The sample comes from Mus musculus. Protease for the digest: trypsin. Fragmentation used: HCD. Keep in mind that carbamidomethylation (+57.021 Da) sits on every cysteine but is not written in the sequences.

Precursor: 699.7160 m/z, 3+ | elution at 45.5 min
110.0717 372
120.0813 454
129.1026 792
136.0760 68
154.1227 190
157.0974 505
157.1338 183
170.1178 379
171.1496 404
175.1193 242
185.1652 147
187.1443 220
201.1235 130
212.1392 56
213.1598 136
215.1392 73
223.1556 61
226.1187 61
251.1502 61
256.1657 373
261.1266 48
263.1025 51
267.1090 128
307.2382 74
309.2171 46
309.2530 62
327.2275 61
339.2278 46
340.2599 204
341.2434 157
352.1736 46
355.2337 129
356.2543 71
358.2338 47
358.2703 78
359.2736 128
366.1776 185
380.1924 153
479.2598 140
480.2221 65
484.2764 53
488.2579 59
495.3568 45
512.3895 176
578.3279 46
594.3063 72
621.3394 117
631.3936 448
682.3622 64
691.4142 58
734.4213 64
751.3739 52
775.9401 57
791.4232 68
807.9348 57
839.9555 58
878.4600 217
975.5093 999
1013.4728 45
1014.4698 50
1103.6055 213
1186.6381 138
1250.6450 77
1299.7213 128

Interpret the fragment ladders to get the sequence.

Neutral mass 2096.126 Da (precursor m/z 699.7160, 3+).

y ladder, read from the C-terminal end, beginning with water plus a proton (19.018):
y1 175.1193: +156.1015 = R
y(n) 631.3936: +456.2743 = an unresolved gap
y(n) 791.4232: +160.0296 = C(+57.02)
y(n) 878.4600: +87.0368 = S
y(n) 975.5093: +97.0493 = P
y(n) 1103.6055: +128.0962 = K
y(n) 1250.6450: +147.0395 = M(+15.99)
How far from the last y ion to MH+? 846.49 = an unresolved gap

b series read N-terminus first; origin at a proton (1.007):
b(n) 157.0974: +156.0901 = a gap, perhaps R, or G + V
b(n) 256.1657: +99.0683 = V
b(n) 355.2337: +99.0680 = V
b(n) 484.2764: +129.0427 = E
b(n) 621.3394: +137.0630 = H
b(n) 734.4213: +113.0819 = L/I

Across the two ladders, b 734.4213 to the complement of y 1250.6450: 113.07 = L/I

From these steps alone: <156.0901>VVEHLLM[+15.9949]KPSC<456.2743>R. Read L as L or I.

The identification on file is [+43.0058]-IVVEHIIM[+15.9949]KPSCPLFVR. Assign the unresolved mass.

[+43.0058]-I weighs 156.090, for the gap of 156.0901.
PLFV weighs 456.274, for the gap of 456.2743.
Total: 2096.127 Da calculated, 2096.126 Da from the precursor.

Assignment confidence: 90%
Marked peaks: 975.5093 (y8); 129.1026 (a1); 157.0974 (b1); 120.0813 (imm(F)); 631.3936 (y5); 256.1657 (b2); 110.0717 (imm(H)); 175.1193 (y1); 878.4600 (y7); 1103.6055 (y9); 366.1776 (internal VEH); 380.1924 (internal EHI); 479.2598 (internal VEHI); 1186.6381 (y10-CH4SO); 355.2337 (b3); 267.1090 (internal EH); 1299.7213 (y11-CH4SO); 621.3394 (b5); 1250.6450 (y10); 791.4232 (y6); 734.4213 (b6); 682.3622 (y11²⁺); 251.1502 (internal HI); 223.1556 (internal HI-CO); 488.2579 (y8²⁺); 484.2764 (b4); 261.1266 (internal IM[+15.9949])